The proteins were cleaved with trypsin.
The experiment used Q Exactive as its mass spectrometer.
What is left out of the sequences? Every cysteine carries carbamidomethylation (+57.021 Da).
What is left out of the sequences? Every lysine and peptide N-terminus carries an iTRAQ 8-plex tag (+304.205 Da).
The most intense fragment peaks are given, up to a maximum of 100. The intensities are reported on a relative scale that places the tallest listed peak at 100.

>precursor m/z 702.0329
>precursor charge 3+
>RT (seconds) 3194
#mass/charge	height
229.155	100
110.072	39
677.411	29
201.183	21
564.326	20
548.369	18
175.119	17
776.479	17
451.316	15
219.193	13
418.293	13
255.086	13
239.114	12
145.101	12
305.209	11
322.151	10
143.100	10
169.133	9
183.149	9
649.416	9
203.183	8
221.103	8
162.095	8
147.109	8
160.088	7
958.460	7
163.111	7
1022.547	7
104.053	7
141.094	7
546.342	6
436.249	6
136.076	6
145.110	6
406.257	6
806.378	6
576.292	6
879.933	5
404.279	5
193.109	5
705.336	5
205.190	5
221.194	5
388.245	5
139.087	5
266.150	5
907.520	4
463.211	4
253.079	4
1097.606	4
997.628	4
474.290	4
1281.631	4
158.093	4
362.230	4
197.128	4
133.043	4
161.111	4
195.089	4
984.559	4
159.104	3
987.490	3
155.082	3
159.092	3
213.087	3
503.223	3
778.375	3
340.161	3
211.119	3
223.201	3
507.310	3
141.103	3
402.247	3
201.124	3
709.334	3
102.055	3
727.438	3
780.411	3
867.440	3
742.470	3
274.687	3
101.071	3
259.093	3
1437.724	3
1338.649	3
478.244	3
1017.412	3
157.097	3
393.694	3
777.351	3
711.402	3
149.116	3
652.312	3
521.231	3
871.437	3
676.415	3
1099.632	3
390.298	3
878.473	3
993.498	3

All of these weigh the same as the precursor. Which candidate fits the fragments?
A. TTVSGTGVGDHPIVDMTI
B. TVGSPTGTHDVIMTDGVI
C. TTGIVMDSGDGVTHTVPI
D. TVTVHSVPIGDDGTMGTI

Candidate C: TTGIVMDSGDGVTHTVPI. Matched fragment ions of the b and y series: 2 for A, 1 for B, 11 for C and 1 for D.

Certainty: firm, 99%
What each peak is: {"104.053": "immonium M", "110.072": "immonium H", "229.155": "y2", "322.151": "internal THT-H2O", "340.161": "internal THT", "406.257": "b1", "507.310": "b2", "564.326": "b3", "649.416": "a4", "677.411": "b4", "705.336": "y14-H2O^2", "776.479": "b5", "879.933": "b15-H2O^2", "907.520": "b6", "1022.547": "b7", "1281.631": "b10", "1338.649": "b11", "1437.724": "b12"}